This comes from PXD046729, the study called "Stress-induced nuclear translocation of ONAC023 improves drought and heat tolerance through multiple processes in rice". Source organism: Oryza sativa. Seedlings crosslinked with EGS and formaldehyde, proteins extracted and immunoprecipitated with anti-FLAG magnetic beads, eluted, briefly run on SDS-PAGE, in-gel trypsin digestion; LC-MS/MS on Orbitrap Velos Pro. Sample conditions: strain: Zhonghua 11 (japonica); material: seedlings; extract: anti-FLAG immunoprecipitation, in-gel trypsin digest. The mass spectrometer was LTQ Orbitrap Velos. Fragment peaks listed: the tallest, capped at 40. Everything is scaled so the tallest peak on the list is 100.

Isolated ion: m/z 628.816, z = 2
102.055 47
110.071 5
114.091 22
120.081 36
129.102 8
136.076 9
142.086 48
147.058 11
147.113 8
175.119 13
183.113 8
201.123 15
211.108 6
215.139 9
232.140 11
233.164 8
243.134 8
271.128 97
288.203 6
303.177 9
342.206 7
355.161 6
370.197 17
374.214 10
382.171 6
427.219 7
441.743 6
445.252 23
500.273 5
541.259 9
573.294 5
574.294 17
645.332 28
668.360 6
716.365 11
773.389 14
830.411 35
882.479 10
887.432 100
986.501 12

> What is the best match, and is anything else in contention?
(ac)-VEVGGGAAEAAAGR (near certain)

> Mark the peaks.
102.06 = E immonium, 114.09 = a1, 142.09 = b1, 175.12 = y1, 232.14 = y2, 243.13 = a2, 271.13 = b2, 303.18 = y3, 342.21 = a3, 370.20 = b3, 374.21 = y4, 427.22 = b4, 445.25 = y5, 541.26 = b6, 574.29 = y6, 645.33 = y7, 716.37 = y8, 773.39 = y9, 830.41 = y10, 887.43 = y11, 986.50 = y12

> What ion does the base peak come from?
The ion at m/z 887.432 is y11, corresponding to the last 11 residues (GGGAAEAAAGR), charge 1+.

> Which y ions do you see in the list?
y1, y2, y3, y4, y5, y6, y7, y8, y9, y10, y11 and y12.

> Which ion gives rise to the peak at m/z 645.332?
mz=645.332; ion=y7; description=the last 7 residues (AEAAAGR), charge 1+